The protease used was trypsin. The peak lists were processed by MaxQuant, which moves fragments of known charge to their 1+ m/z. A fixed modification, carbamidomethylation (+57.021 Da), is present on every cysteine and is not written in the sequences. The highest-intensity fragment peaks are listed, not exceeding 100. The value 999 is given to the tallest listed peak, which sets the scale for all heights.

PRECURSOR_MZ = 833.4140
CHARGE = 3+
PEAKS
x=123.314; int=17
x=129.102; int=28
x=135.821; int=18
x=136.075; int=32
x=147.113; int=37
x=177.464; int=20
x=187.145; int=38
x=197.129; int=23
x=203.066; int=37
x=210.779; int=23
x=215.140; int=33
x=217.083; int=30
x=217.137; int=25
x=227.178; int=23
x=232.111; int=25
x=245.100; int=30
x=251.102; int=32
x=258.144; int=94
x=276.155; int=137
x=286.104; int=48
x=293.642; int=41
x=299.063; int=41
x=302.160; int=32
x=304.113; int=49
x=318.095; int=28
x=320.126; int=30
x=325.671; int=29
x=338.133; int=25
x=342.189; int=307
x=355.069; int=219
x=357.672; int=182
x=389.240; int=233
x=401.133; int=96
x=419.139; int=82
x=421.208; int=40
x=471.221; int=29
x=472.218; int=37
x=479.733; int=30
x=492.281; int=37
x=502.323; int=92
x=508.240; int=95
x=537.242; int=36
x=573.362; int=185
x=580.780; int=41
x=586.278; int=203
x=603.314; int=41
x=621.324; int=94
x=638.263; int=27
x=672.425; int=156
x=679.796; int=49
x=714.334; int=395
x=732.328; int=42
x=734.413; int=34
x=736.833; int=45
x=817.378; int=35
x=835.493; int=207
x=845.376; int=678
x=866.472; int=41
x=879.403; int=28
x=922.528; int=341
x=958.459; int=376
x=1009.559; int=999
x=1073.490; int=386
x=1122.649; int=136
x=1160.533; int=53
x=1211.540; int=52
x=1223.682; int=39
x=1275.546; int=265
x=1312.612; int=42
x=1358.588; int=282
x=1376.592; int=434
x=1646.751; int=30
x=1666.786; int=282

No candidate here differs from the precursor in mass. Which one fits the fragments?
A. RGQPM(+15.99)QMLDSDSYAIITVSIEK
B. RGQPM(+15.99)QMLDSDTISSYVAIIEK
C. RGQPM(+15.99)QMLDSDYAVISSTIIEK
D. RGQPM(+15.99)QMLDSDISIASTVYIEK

Pick B, RGQPM(+15.99)QMLDSDTISSYVAIIEK. b and y ion matches: 16 for A, 24 for B, 17 for C and 16 for D.

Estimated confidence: 99%
Peaks accounted for:
* 1009.559 = y9
* 845.376 = b7
* 1376.592 = b12
* 714.334 = b6
* 1073.490 = b9
* 958.459 = b8
* 922.528 = y8
* 342.189 = b3
* 1358.588 = b12-H2O
* 1275.546 = b11
* 389.240 = y3
* 835.493 = y7
* 586.278 = b5
* 573.362 = y5
* 357.672 = b6 2+
* 672.425 = y6
* 276.155 = y2
* 1122.649 = y10
* 258.144 = y2-H2O
* 502.323 = y4
* 419.139 = internal DSDT
* 1160.533 = b10
* 1211.540 = b11-CH4SO
* 304.113 = internal SDT
* 679.796 = b12-H2O 2+
* 286.104 = internal SDT-H2O
* 736.833 = b13-NH3 2+
* 293.642 = b5 2+
* 421.208 = internal SYVA
* 1223.682 = y11
* 187.145 = internal TI-CO
* 147.113 = y1
* 203.066 = internal DS
* 537.242 = b9 2+
* 817.378 = a7
* 215.140 = internal TI
* 136.075 = immonium Y
* 251.102 = internal SY
* 217.083 = internal DT
* 320.126 = internal SSY-H2O
* 479.733 = b8 2+
* 471.221 = b8-NH3 2+
* 318.095 = internal DSD
* 129.102 = y1-H2O
* 338.133 = internal SSY
* 197.129 = internal TI-H2O